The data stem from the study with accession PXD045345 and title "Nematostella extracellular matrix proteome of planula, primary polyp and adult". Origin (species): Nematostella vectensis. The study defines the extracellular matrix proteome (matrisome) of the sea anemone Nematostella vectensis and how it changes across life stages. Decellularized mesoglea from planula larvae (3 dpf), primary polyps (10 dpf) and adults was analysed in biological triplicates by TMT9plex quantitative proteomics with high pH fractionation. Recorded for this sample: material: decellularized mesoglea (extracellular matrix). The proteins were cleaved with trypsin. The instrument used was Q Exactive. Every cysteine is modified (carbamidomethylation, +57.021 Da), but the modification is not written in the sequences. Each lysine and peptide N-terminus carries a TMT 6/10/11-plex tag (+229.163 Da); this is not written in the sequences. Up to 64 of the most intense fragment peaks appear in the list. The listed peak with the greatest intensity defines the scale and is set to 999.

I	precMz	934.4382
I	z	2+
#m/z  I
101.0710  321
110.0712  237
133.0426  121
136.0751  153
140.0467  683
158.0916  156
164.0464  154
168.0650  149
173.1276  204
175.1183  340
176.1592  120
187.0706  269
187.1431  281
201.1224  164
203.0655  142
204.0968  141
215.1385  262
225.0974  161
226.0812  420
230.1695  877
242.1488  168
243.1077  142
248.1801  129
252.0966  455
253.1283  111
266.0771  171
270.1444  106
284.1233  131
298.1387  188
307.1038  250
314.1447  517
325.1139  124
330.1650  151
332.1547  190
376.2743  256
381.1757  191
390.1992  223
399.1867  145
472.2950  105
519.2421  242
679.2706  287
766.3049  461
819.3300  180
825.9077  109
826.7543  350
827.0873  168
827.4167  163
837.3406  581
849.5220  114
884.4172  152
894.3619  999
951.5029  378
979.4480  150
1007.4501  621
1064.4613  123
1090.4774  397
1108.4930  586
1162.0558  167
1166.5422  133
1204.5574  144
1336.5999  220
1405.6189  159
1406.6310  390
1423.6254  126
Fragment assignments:
- 204.0968: y(2) +NA
- 332.1547: y(3) +Q
- 390.1992: b(1) +C
- 519.2421: b(2) +E
- 679.2706: b(3) +C
- 766.3049: b(4) +S
- 837.3406: b(5) +A
- 894.3619: b(6) +G
- 1007.4501: b(7) +L
- 1108.4930: b(8) +T
- 1336.5999: b(10) +LD
- 1423.6254: b(11) +S
- 187.0706: y(2)-17
- 314.1447: y(3)-18
- 819.3300: b(5)-18
- 1090.4774: b(8)-18
- 1405.6189: b(11)-18
- 979.4480: a(7)
- 242.1488: int(AGL)
- 330.1650: int(TLD)
- 101.0710: imm(Q)
- 133.0426: imm(C(cam))
- 230.1695: intact tag
Proposed sequence: CECSAGLTLDSIQNA
Probability correct: 99%
Lower-ranked matches: none
PTMs: only the fixed ones | Chemical formula: C72[13C]4H127N20[15N]O29S2 | Error: -1.9 ppm | Explained intensity: 48% | Cleavages seen: 12 of 14 | Observed mass: 1866.862 Da